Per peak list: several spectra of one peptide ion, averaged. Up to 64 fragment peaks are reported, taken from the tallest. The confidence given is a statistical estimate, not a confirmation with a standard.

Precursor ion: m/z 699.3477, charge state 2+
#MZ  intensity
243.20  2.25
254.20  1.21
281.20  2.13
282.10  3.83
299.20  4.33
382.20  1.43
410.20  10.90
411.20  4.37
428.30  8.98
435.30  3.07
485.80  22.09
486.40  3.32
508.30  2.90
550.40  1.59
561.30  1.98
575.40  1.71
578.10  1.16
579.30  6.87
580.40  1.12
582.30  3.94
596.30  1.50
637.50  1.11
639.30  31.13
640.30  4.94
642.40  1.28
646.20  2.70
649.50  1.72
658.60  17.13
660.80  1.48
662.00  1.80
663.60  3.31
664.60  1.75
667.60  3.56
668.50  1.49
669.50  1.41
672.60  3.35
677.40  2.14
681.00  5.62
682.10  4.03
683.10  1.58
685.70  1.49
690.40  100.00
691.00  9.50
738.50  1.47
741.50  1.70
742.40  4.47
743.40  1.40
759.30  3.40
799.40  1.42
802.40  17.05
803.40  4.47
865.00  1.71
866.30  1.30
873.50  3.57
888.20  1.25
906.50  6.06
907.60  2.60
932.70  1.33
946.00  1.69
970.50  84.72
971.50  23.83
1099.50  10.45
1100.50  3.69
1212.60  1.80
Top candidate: QGLEPAYGFM(+15.99)IR
Match confidence: very high, 99%
Lower-ranked matches: -
Calculated monoisotopic mass: 1396.6809 Da | Share of listed intensity explained: 77% | Bonds covered: 7 of 11 | From protein: Sulfite reductase [NADPH] subunit beta (sir1, Q1K9C2) | Location: 950-961 | Organism: Schizosaccharomyces pombe | Residues the ladder does not order: Q1-L3, M10-R12
Annotation:
281.20 b3-H2O
282.10 b3-NH3
299.20 b3
410.20 b4-H2O
428.30 b4
435.30 y3
485.80 y8++
508.30 b5-NH3
579.30 b6-NH3
580.40 b6-NH3 isotope
582.30 y4
596.30 b6
639.30 y5
640.30 y5 isotope
690.40 parent-H2O++
742.40 b7-NH3
743.40 b7-NH3 isotope
759.30 b7
802.40 y6
803.40 y6 isotope
873.50 y7
970.50 y8
971.50 y8 isotope
1099.50 y9
1100.50 y9 isotope

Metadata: Biological source: Schizosaccharomyces pombe. MS/MS fragmentation: CID. Low-resolution MS/MS; allow 0.5 m/z on fragment masses.